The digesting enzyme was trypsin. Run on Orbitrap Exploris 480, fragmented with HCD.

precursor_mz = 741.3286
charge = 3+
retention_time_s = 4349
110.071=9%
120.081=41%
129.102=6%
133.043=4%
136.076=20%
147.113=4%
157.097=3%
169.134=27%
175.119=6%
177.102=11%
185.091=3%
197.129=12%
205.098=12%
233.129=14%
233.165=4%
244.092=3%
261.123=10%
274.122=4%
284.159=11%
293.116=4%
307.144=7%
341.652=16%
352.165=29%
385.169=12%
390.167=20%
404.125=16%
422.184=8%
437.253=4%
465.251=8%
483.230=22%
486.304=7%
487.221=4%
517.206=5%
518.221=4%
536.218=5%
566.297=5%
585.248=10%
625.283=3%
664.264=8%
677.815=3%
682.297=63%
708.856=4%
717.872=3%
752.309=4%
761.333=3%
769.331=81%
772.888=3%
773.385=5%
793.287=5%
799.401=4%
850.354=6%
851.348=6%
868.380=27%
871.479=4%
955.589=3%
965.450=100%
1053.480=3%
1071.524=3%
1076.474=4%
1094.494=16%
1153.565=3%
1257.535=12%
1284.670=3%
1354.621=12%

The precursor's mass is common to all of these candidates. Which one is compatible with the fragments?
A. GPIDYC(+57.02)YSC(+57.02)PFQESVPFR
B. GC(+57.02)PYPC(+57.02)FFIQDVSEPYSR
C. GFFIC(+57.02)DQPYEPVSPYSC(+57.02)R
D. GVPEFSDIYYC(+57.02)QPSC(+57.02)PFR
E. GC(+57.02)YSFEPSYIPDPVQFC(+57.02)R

Answer: C, GFFIC(+57.02)DQPYEPVSPYSC(+57.02)R.

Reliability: near certain, 99%
Peak annotations: immonium F (120.081) | immonium C(cam) (133.043) | immonium Y (136.076) | internal SP-CO (157.097) | internal PV-CO (169.134) | y1 (175.119) | a2 (177.102) | internal SP (185.091) | internal PV (197.129) | b2 (205.098) | internal PY-CO (233.129) | internal DQ (244.092) | internal PY (261.123) | internal IC(+57.02) (274.122) | internal PVS (284.159) | internal YE (293.116) | y5++ (341.652) | b3 (352.165) | y6++ (385.169) | internal PYE (390.167) | internal C(+57.02)DQ (404.125) | y3 (422.184) | a4 (437.253) | b4 (465.251) | y8++ (483.230) | internal PYEP (487.221) | internal IC(+57.02)DQ (517.206) | internal FIC(+57.02)D (536.218) | y4 (585.248) | b5 (625.283) | y11++ (677.815) | y5 (682.297) | y6-NH3 (752.309) | y6 (769.331) | b7-H2O (850.354) | b7-NH3 (851.348) | b7 (868.380) | y8 (965.450) | y9-H2O (1076.474) | y9 (1094.494) | b10 (1257.535) | y11 (1354.621)